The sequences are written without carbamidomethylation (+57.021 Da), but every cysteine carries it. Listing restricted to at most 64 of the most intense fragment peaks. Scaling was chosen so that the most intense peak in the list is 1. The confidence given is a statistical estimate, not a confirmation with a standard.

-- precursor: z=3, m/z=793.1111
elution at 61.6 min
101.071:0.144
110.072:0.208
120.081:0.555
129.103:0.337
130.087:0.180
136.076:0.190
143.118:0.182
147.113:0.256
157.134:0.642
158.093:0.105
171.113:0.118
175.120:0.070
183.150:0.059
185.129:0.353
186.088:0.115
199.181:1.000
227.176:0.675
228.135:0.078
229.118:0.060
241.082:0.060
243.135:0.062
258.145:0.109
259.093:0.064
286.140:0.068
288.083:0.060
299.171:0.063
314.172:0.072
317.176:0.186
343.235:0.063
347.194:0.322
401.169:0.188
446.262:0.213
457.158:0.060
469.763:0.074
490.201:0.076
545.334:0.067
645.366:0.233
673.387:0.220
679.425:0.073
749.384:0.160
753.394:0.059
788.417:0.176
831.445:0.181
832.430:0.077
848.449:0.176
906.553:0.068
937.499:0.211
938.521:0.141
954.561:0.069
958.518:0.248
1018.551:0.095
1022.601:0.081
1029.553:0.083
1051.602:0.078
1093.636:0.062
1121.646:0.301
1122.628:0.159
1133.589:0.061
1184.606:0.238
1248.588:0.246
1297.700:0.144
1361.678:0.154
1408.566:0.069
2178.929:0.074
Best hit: ALEEPIRQIAINAGLDGAVVAEK - almost certain
PTMs: none
Calculated mass: 2376.3013 Da
Precursor error: +4.3 ppm
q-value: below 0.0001
From protein: Chaperonin GroEL (groL, A0A0B7GQ81)
Location: 447-469
Measured neutral mass: 2376.311 Da
Peaks accounted for: [(147.113, "y(1)"), (347.194, "y(3)"), (446.262, "y(4)"), (545.334, "y(5)"), (673.387, "y(7)"), (788.417, "y(8)"), (958.518, "y(10)"), (1029.553, "y(11)"), (185.129, "b(2)"), (314.172, "b(3)"), (937.499, "b(8)"), (1121.646, "b(10)"), (1051.602, "b(21) 2+"), (129.103, "y(1)-H2O"), (130.087, "y(1)-NH3"), (258.145, "y(2)-H2O"), (157.134, "a(2)"), (1093.636, "a(10)"), (228.135, "int(GAV)"), (286.140, "int(GLD)"), (299.171, "int(AIN)"), (679.425, "int(PIRQIA)"), (101.071, "immonium Q")]

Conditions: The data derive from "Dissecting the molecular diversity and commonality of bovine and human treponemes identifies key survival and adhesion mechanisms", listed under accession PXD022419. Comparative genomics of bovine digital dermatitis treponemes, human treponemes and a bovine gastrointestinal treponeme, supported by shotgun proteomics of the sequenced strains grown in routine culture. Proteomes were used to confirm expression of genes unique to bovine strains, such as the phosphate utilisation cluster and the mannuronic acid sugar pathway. Sample details: material: cell pellet. For digestion, trypsin was used. The instrument in this experiment was Q Exactive.